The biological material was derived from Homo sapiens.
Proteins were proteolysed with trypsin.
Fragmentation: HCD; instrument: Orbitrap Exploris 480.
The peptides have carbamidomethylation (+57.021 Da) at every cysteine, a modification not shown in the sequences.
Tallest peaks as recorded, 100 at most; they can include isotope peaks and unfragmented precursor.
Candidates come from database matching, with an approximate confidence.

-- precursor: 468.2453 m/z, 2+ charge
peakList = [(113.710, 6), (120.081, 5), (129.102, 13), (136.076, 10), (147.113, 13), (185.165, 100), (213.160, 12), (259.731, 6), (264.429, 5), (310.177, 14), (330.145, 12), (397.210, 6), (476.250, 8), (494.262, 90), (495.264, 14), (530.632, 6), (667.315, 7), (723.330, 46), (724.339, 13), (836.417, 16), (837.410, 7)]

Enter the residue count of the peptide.
Residue count: 8.

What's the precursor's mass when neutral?
A neutral mass of 934.476 Da follows from (m/z − 1.00728) × 2.

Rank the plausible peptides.
VINDPSYK
Est. probability: 99%

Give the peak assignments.
mz,ion
147.113,y1 +K
310.177,y2 +Y
397.210,y3 +S
494.262,y4 +P
723.330,y6 +ND
836.417,y7 +I
213.160,b2 +VI
129.102,y1-H2O
476.250,y4-H2O
185.165,a2
136.076,Y immonium
495.264,y4 13C
724.339,y6 13C

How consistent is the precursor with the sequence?
Theory gives m/z 468.2453; the error is then +0.1 ppm.

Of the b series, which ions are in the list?
b2.

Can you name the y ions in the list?
y1, y2, y3, y4, y6 and y7.

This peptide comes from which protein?
UDP-glucuronosyltransferase 2B10 (UGT2B10, P36537), residues 431 to 438; the same sequence is also encoded elsewhere (other genes: 2).